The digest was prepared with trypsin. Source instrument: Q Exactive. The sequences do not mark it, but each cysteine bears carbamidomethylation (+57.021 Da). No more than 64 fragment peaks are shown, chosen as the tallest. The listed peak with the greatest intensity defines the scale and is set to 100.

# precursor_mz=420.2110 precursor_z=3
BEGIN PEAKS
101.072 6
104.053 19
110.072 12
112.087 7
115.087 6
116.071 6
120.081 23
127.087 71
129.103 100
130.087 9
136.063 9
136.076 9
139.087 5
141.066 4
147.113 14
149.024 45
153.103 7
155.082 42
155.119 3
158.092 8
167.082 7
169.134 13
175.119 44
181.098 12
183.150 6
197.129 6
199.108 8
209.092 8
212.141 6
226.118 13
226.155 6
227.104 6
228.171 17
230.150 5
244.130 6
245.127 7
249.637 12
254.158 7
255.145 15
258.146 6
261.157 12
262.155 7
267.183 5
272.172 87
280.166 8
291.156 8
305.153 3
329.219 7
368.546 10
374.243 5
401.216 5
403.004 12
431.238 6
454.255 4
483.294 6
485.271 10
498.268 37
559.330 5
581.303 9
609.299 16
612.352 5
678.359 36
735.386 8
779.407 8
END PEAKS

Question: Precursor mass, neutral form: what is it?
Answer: The value is 1257.611 Da, the product of (m/z − 1.00728) and 3.

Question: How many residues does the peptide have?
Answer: Its length is 11 residues.

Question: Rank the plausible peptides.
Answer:
1. GPVKTPT(ph)PEPR, probability 99%

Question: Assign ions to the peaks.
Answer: y1 at 175.119 | y2 at 272.172 | y3 at 401.216 | y4 at 498.268 | y4++ at 249.637 | b2 at 155.082 | b5 at 483.294 | y1-NH3 at 158.092 | y2-NH3 at 255.145 | y5-H3PO4 at 581.303 | y5-H3PO4++ at 291.156 | y6-H3PO4 at 678.359 | y7-H3PO4 at 779.407 | y8-H3PO4++ at 454.255 | a2 at 127.087 | a3 at 226.155 | int PV-CO at 169.134 | int TP-H2O at 181.098 | int PV at 197.129 | int TP at 199.108 | int PE-H2O at 209.092 | int KT-H2O at 212.141 | int PE at 227.104 | int VK at 228.171 | int KT at 230.150 | int VKT at 329.219 | immonium R-NH3 at 112.087

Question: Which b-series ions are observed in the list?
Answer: b2 and b5.

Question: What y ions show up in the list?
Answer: y1, y2, y3 and y4.

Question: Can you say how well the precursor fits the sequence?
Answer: The calculated m/z comes out at 420.2112, for an error of -0.5 ppm.